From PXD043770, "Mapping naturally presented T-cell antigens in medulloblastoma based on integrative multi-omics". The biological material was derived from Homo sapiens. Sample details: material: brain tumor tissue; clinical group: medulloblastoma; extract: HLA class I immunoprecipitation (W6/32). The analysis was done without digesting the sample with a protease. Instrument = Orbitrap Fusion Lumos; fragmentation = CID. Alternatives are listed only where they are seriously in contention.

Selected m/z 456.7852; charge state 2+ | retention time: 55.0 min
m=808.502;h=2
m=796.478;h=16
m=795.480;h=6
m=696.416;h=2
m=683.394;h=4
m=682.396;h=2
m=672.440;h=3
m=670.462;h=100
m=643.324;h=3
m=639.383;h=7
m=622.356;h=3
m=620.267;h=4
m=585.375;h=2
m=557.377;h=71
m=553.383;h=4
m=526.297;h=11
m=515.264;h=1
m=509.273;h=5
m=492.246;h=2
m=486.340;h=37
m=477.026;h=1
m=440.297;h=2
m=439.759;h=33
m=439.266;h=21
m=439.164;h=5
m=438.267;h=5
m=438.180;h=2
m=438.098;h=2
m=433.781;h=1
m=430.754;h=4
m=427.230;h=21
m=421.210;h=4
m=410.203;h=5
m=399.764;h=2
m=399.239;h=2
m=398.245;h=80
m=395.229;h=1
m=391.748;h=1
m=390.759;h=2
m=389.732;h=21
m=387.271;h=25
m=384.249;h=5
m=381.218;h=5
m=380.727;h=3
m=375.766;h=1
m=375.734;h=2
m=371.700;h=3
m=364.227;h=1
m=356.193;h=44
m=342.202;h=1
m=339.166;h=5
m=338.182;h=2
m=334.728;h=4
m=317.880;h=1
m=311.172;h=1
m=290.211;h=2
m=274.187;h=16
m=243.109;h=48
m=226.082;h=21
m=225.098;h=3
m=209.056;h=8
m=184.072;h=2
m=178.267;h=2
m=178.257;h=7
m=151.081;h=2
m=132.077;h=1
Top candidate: NQLAVLRV [confident]
Mods: none
Theoretical neutral mass: 911.5553 Da
Error: +0.7 ppm
Intensity explained: 75%
Backbone bonds with an ion: 7 of 7
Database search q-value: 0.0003
Taxon: Homo sapiens
Observed mass: 911.556 Da
Residues whose order the peaks leave open: none
What each peak is:
b2-H2O	225.10
b2-NH3	226.08
b2	243.11
y2	274.19
b3-H2O	338.18
b3-NH3	339.17
b3	356.19
y3	387.27
b7-NH3++	389.73
b7++	398.25
y7++	399.76
b4-NH3	410.20
b4	427.23
internal AVLR	440.30
y4	486.34
b5-NH3	509.27
b5	526.30
y5	557.38
b6-NH3	622.36
b6	639.38
y6	670.46
b7	795.48